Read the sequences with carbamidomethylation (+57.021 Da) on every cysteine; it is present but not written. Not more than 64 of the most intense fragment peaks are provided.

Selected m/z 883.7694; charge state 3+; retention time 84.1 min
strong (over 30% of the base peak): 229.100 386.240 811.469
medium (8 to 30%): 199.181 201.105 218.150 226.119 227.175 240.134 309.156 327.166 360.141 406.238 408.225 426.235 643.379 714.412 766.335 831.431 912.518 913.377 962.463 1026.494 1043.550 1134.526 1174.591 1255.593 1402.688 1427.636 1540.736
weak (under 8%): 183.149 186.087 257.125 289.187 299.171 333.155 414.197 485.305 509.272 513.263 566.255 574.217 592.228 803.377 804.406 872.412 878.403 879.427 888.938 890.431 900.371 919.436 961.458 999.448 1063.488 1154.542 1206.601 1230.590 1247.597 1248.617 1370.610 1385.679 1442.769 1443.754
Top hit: AVVDGAAM[+15.9949]FGQALPMMMTPAGTVPAAK [almost certain]
PTMs: oxidation on M8
Elemental formula: C115H189N29O34S4
Mass error: +1.1 ppm
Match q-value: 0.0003
From protein: NAD(P) transhydrogenase subunit alpha part 1 (HYPDE_36753, N0B9X7)
Assignments: 186.087 [int(GQ)] | 201.105 [int(PM-CO)] | 218.150 [y(2)] | 226.119 [int(PAG)] | 229.100 [int(PM)] | 240.134 [int(PAA)] | 257.125 [int(GQA)] | 289.187 [y(3)] | 327.166 [int(TPAG)] | 333.155 [int(FGQ)] | 360.141 [int(PMM)] | 386.240 [y(4)] | 406.238 [y(9) 2+] | 426.235 [int(PAGTV)] | 485.305 [y(5)] | 513.263 [b(6)] | 592.228 [int(PMMMT)] | 643.379 [y(7)] | 714.412 [y(8)] | 811.469 [y(9)] | 878.403 [b(9)] | 912.518 [y(10)] | 1043.550 [y(11)] | 1063.488 [b(11)] | 1134.526 [b(12)] | 1174.591 [y(12)] | 1230.590 [b(13)-NH3] | 1247.597 [b(13)] | 1385.679 [y(14)-NH3] | 1402.688 [y(14)]

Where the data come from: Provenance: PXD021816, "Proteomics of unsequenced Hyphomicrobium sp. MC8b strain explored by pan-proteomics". Organism: Hyphomicrobium sp. MC8b. Protease: trypsin. Tandem mass spectra were obtained on Q Exactive HF.